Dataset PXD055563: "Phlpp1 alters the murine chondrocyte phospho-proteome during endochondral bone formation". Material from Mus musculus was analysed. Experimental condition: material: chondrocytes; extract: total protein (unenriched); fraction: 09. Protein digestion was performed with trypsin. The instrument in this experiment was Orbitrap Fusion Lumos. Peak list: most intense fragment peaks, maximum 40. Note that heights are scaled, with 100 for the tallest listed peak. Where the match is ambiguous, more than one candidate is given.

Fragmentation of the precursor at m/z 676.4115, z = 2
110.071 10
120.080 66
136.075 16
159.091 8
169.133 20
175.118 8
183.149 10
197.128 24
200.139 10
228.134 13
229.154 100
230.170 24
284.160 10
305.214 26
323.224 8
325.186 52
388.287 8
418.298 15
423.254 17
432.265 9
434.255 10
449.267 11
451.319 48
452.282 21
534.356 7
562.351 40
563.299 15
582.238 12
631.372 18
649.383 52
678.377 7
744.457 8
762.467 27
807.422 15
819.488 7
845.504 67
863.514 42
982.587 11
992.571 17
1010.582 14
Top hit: (+304.21)-GSLSLTFLPL
P(correct): 0.99
Runners-up: none in contention
Elemental formula: C58[13C]7H107N11[15N]2O17
Precursor mass error: +0.1 ppm
Backbone bonds with an ion: 7 of 9
Taxon: Mus musculus
Measured neutral mass: 1350.808 Da
Order taken from the database: G1-S2, P9-L10
Fragment annotation: 120.080 = Imm-F; 229.154 = y2; 305.214 = intact tag; 449.267 = b2; 534.356 = a3; 562.351 = b3; 631.372 = b4-H2O; 649.383 = b4; 744.457 = b5-H2O; 762.467 = b5; 845.504 = b6-H2O; 863.514 = b6; 982.587 = a7; 992.571 = b7-H2O; 1010.582 = b7